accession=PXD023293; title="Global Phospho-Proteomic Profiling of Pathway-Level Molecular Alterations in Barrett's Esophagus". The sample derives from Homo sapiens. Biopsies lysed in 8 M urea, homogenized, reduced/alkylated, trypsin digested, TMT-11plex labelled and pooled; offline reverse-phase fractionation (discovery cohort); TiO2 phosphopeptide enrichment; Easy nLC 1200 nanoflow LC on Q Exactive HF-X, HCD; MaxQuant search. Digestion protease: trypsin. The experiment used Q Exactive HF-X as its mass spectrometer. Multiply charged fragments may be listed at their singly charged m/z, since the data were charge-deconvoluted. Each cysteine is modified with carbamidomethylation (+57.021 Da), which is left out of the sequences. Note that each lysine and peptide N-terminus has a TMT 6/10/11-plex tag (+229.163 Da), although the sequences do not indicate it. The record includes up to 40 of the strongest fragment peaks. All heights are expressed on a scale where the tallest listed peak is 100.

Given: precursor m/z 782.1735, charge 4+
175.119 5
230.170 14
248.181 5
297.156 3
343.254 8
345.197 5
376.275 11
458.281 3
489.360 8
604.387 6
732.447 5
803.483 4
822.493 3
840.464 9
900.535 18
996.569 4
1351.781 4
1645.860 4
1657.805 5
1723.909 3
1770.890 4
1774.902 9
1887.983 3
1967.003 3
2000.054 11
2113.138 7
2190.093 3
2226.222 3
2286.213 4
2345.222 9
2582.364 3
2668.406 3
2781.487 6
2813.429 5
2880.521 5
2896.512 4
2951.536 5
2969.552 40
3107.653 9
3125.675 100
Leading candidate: DLWASKNENEEILERPAQLANAR (99%)
Modified residues: only the fixed ones; Chemical formula: C130[13C]8H223N37[15N]2O43; Precursor mass error: -0.7 ppm; Bonds covered: 12 of 22; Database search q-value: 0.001; Protein: LIM domain and actin-binding protein 1 (LIMA1, Q9UHB6); Position in protein: 463-485; Organism: Homo sapiens; Measured neutral mass: 3124.665 Da; Residues the ladder does not order: W3-K6, N7-E8, N9-E10, L13-E14, P16-Q18, L19-N21
Explained peaks:
ion	m/z
y1	175.119
y8	840.464
y9	996.569
y12	1351.781
y15	1723.909
y17	1967.003
y21	2668.406
y22	2781.487
b1	345.197
b2	458.281
b10	1645.860
b11	1774.902
b12	1887.983
b15	2286.213
b18	2582.364
b21	2880.521
prec	3125.675
internal-PAQ	297.156
whole tag	230.170